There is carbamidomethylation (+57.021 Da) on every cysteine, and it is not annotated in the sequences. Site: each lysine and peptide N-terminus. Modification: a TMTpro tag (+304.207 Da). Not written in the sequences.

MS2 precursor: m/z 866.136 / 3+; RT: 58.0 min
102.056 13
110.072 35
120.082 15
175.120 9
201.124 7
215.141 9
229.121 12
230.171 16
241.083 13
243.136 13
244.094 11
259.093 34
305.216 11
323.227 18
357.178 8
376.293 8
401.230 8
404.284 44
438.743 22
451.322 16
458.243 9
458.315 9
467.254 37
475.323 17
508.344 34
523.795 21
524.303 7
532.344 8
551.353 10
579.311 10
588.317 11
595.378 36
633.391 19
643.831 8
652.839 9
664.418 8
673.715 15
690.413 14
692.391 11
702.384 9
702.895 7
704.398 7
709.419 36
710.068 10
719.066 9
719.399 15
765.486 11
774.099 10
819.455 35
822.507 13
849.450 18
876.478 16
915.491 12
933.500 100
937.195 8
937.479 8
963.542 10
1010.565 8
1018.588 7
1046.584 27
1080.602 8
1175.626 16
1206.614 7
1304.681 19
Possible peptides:
* VAGTGEGGLEELVEELNSGK, probability 0.90
Theoretical neutral mass: 2595.3889 Da | Intensity explained: 59% | Backbone bonds with an ion: 16 of 19 | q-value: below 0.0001 | Organism: Mus musculus
Assignments:
102.056 → E immonium
201.124 → int VE-CO
215.141 → int LE-CO
229.121 → int VE
241.083 → int EE-H2O
243.136 → int LE
244.094 → int GEG
259.093 → int EE
305.216 → intact tag
357.178 → int ELN
376.293 → a1
404.284 → b1
451.322 → y1
475.323 → b2
508.344 → y2
532.344 → b3
595.378 → y3
633.391 → b4
690.413 → b5
692.391 → y4-NH3
709.419 → y4
819.455 → b6
822.507 → y5
876.478 → b7
915.491 → b8-H2O
933.500 → b8
1018.588 → a9
1046.584 → b9
1175.626 → b10
1304.681 → b11

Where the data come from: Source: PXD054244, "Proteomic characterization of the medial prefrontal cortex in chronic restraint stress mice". The biological source of the sample is Mus musculus. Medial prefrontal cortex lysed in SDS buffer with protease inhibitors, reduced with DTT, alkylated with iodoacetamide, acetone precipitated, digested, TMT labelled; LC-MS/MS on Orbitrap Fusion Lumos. Conditions of this sample: material: medial prefrontal cortex. Cleavage enzyme: trypsin. Which instrument? Orbitrap Fusion Lumos.